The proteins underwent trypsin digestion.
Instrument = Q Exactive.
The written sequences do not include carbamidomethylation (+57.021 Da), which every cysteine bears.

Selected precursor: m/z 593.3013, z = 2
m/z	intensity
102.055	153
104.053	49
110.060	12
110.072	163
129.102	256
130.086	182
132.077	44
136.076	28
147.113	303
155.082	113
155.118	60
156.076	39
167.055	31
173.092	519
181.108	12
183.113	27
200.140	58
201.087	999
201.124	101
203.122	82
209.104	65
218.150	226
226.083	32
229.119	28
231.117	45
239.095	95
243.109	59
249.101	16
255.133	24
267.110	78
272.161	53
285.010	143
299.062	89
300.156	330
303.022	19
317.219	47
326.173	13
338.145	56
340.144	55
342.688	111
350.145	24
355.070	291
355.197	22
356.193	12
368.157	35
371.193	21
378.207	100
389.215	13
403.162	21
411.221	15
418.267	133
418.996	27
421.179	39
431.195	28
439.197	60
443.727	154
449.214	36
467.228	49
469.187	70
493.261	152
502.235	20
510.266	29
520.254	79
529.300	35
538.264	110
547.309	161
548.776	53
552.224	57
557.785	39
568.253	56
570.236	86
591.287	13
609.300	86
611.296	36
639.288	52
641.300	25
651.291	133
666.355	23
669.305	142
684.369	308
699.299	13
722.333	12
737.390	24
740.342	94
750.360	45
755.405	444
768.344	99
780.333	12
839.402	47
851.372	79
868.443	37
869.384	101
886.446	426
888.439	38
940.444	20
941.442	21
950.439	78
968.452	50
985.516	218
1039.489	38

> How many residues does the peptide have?
Residue count: 11.

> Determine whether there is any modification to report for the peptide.
No, none.

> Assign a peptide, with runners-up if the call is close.
AEVMAHETVAK
Conf.: 99%

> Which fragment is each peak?
immonium E = 102.055, immonium M = 104.053, immonium H = 110.072, y1-H2O = 129.102, y1-NH3 = 130.086, y1 = 147.113, a2 = 173.092, int(AH-CO) = 181.108, y2-H2O = 200.140, b2 = 201.087, y2-NH3 = 201.124, int(VM-CO) = 203.122, int(AH) = 209.104, y2 = 218.150, int(EV) = 229.119, int(VM) = 231.117, int(HE) = 267.110, a3 = 272.161, b3 = 300.156, y3 = 317.219, int(AHE) = 338.145, int(MAH) = 340.144, y6^2 = 342.688, int(HET-H2O) = 350.145, int(HET) = 368.157, y7^2 = 378.207, y4 = 418.267, b4 = 431.195, int(AHET) = 439.197, y8^2 = 443.727, int(HETV) = 467.228, int(MAHE) = 469.187, y9^2 = 493.261, b5 = 502.235, y5-H2O = 529.300, y5 = 547.309, y10-H2O^2 = 548.776, y10^2 = 557.785, a6 = 611.296, b6 = 639.288, y6-H2O = 666.355, y6 = 684.369, y7-H2O = 737.390, y7 = 755.405, b8-H2O = 851.372, y8-H2O = 868.443, b8 = 869.384, y8 = 886.446, b9-H2O = 950.439, b9 = 968.452, y9 = 985.516, b10 = 1039.489

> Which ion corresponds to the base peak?
m/z 201.087 is b2: the first 2 residues (AE), charge 1+.

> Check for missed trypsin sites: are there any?
None.

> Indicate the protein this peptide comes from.
Response regulator aspartate phosphatase RapX (rapX, A3KLB1), residues 2 to 12 (other genes whose proteins hold it: 2).